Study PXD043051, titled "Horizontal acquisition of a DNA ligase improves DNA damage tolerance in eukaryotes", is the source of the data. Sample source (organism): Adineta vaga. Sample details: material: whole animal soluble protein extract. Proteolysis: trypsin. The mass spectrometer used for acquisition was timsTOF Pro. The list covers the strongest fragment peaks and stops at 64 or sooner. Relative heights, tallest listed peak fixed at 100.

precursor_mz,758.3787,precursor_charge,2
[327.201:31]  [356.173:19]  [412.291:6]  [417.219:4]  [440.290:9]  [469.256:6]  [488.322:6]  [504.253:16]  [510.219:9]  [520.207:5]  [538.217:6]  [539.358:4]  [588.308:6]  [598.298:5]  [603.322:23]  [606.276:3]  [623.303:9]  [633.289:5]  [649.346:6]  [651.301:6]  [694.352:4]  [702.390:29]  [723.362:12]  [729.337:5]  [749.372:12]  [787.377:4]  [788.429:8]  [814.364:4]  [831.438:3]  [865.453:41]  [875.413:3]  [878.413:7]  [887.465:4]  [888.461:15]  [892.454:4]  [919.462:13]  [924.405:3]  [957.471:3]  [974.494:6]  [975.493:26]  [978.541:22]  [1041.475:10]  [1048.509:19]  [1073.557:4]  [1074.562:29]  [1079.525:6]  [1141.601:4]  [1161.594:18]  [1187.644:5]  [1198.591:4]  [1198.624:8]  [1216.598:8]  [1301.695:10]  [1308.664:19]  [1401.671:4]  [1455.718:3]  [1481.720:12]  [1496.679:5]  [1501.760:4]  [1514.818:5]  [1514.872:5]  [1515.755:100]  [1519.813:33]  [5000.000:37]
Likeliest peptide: TSEGYLYVVSNAGR
Conf.: 99%
Lower-ranked matches: none found
Theoretical neutral mass: 1514.7365 Da; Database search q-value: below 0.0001; Precursor neutral mass: 1514.743 Da
Assigned peaks:
| m/z | ion |
|---|---|
| 1515.755 | parent |
| 865.453 | y8 |
| 702.390 | y7 |
| 603.322 | y6 |
| 978.541 | y9 |
| 504.253 | y5 |
| 749.372 | parent-H2O^2+ |
| 623.303 | a6 |
| 510.219 | a5 |
| 1198.624 | y11 |
| 651.301 | b6 |
| 538.217 | b5 |
| 633.289 | b6-H2O |
| 520.207 | b5-H2O |
| 814.364 | b7 |
| 417.219 | y4 |
| 1141.601 | y10 |
Apparently also in the isolation window: IVNIVSGELNNAAAK (2+), giving b3 327.201, b4 440.290, b5 539.358, y6 588.308, y9 887.465, y10 974.494, y11 1073.557